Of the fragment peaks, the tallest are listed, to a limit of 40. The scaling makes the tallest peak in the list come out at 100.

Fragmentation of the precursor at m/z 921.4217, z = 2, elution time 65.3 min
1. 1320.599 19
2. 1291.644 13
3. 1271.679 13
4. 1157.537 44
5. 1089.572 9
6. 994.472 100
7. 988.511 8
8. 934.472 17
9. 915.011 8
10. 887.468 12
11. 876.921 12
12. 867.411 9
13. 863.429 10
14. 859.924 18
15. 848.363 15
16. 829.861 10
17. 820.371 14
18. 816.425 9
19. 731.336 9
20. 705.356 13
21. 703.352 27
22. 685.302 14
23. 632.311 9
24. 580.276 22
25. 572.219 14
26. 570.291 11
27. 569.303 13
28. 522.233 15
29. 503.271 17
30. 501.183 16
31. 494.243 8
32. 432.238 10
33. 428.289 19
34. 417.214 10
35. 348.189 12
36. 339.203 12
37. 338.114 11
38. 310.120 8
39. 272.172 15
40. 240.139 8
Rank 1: ALYC(pam)YYPDTEEIYK - 0.90
Modifications: propionamide on C4 | Theoretical neutral mass: 1840.8230 Da | Cleavages seen: 4 of 13 | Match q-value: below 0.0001 | Protein: Calmodulin-regulated spectrin-associated protein 1 (CAMSAP1, Q5T5Y3) | Location: 1525-1538 | Organism: Homo sapiens | Observed mass: 1840.829 Da | Order not shown by the fragments: A1-Y3, P7-K14
Fragment assignments:
1. 1320.599 19 "y10"
2. 1291.644 13 "?"
3. 1271.679 13 "?"
4. 1157.537 44 "y9"
5. 1089.572 9 "?"
6. 994.472 100 "y8"
7. 988.511 8 "?"
8. 934.472 17 "?"
9. 915.011 8 "?"
10. 887.468 12 "?"
11. 876.921 12 "?"
12. 867.411 9 "?"
13. 863.429 10 "?"
14. 859.924 18 "?"
15. 848.363 15 "b6"
16. 829.861 10 "?"
17. 820.371 14 "a6"
18. 816.425 9 "?"
19. 731.336 9 "?"
20. 705.356 13 "?"
21. 703.352 27 "?"
22. 685.302 14 "b5"
23. 632.311 9 "?"
24. 580.276 22 "?"
25. 572.219 14 "internal PDTEE"
26. 570.291 11 "?"
27. 569.303 13 "?"
28. 522.233 15 "b4"
29. 503.271 17 "?"
30. 501.183 16 "internal YC(pam)Y"
31. 494.243 8 "a4"
32. 432.238 10 "?"
33. 428.289 19 "?"
34. 417.214 10 "?"
35. 348.189 12 "b3"
36. 339.203 12 "?"
37. 338.114 11 "?"
38. 310.120 8 "?"
39. 272.172 15 "?"
40. 240.139 8 "?"

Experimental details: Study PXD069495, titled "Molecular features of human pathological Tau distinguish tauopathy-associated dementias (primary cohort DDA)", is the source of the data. This sample is of Homo sapiens origin. Sample conditions: material: cerebral cortex; clinical group: chronic traumatic encephalopathy; extract: sarkosyl-insoluble fraction. Cleavage enzyme: trypsin. Acquired on timsTOF Pro.